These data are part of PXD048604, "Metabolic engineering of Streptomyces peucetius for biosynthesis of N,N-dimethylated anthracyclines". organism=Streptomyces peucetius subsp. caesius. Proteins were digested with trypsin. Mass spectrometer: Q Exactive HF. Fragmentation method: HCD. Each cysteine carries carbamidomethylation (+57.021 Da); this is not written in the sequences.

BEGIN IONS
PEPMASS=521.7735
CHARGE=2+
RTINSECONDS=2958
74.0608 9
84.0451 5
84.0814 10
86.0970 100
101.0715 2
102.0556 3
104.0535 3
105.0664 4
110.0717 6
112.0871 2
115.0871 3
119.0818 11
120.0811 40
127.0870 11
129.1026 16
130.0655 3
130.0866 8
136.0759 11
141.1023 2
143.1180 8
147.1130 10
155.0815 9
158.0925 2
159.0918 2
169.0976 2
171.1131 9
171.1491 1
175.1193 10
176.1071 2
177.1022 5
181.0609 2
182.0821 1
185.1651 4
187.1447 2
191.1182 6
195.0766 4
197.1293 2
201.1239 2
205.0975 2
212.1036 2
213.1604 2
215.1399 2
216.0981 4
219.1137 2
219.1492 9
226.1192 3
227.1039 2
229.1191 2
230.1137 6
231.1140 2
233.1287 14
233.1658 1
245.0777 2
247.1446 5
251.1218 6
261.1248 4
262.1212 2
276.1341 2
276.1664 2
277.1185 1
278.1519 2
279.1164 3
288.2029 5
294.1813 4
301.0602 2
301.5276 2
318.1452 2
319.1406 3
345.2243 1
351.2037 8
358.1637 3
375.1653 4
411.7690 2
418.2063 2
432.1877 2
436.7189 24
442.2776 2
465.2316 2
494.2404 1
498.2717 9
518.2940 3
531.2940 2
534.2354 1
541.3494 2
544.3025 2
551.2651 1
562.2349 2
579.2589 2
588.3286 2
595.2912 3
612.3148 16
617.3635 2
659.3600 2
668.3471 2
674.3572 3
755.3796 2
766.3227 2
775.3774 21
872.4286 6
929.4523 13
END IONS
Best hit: IGPYNFGFK
Confidence in the match: 99%
Modified residues: none; Theoretical neutral mass: 1041.5284 Da; Share of listed intensity explained: 66%
Fragment assignments: 147.1130: y1+; 294.1813: y2+; 351.2037: y3+; 498.2717: y4+; 612.3148: y5+; 775.3774: y6+; 872.4286: y7+; 436.7189: y7++; 929.4523: y8+; 465.2316: y8++; 171.1131: b2+; 129.1026: y1-H2O+; 130.0866: y1-NH3+; 595.2912: y5-NH3+; 143.1180: a2+; 127.0870: internal-GP-CO; 155.0815: internal-GP; 177.1022: internal-FG-CO; 205.0975: internal-FG; 233.1287: internal-PY-CO; 261.1248: internal-PY; 262.1212: internal-NF; 318.1452: internal-GPY; 319.1406: internal-NFG; 375.1653: internal-PYN; 432.1877: internal-GPYN; 579.2589: internal-PYNFG; 84.0814: imm(K-NH3); 86.0970: imm(L/I); 120.0811: imm(F); 136.0759: imm(Y)